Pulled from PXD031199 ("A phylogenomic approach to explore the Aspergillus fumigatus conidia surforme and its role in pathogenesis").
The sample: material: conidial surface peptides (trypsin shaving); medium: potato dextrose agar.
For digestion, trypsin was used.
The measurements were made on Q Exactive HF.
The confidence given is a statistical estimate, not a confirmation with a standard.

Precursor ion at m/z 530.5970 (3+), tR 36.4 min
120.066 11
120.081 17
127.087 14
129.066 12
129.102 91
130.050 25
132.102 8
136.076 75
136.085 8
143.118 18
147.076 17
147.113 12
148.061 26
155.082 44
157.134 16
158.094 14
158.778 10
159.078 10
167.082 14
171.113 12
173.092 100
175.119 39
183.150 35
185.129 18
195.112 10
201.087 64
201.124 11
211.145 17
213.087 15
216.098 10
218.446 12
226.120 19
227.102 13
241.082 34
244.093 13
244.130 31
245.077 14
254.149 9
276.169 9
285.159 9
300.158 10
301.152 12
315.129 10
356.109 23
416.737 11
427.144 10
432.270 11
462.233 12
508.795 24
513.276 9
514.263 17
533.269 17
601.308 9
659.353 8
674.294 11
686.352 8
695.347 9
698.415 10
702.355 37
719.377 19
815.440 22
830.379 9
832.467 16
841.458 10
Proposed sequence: AEEEDALLTGERTR - almost certain, 99%
Modifications: none | Chemical formula: C64H108N20O27 | Monoisotopic mass: 1588.7693 Da | Precursor mass error: -0.1 ppm | Share of listed intensity explained: 33% | Protein: Alkaline phosphatase (ALT_4547, A0AAN4PJR9) | Residues: 22-35 | Termini: one end was not made by the enzyme | Order not shown by the fragments: A1-E2, E3-D5, A6-L7, T9-E11
Marked peaks:
y1 175.12
y2 276.17
y3 432.27
y6 719.38
y7 832.47
y7^2+ 416.74
y9^2+ 508.80
y12^2+ 695.35
b2 201.09
y1-17 158.09
y5-17 601.31
y5-17^2+ 301.15
y6-17 702.36
y7-17 815.44
y12-18^2+ 686.35
a2 173.09
internal DAL 300.16